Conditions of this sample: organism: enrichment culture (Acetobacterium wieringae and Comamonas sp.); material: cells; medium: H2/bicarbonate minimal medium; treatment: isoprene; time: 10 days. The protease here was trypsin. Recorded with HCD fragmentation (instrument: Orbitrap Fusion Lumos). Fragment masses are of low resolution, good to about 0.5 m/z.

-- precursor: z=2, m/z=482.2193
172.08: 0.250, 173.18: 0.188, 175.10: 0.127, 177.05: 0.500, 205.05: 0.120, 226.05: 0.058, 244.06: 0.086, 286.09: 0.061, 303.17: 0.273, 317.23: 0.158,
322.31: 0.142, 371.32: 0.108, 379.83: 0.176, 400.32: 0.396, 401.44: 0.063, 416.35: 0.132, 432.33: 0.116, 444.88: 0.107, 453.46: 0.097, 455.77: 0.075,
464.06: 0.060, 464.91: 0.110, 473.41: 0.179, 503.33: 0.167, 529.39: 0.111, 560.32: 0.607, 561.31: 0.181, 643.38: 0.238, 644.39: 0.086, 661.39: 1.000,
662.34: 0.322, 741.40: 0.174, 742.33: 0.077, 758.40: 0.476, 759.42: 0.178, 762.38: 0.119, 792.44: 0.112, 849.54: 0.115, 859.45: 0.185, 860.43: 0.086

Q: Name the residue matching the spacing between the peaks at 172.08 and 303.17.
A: The spacing comes out at 131.09. That corresponds to methionine (M), residue mass 131.04.

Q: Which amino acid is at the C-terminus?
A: Arginine, R.

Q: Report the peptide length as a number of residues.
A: It contains 10 residues.

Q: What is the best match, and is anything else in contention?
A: NGMTGADAAR
Certainty: very strong

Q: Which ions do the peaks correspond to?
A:
- 175.10: y1
- 317.23: y3
- 432.33: y4
- 503.33: y5
- 560.32: y6
- 661.39: y7
- 792.44: y8
- 849.54: y9
- 172.08: b2
- 303.17: b3
- 643.38: y7-H2O
- 286.09: b3-NH3
- 473.41: precursor-H2O++
- 561.31: y6 13C
- 662.34: y7 13C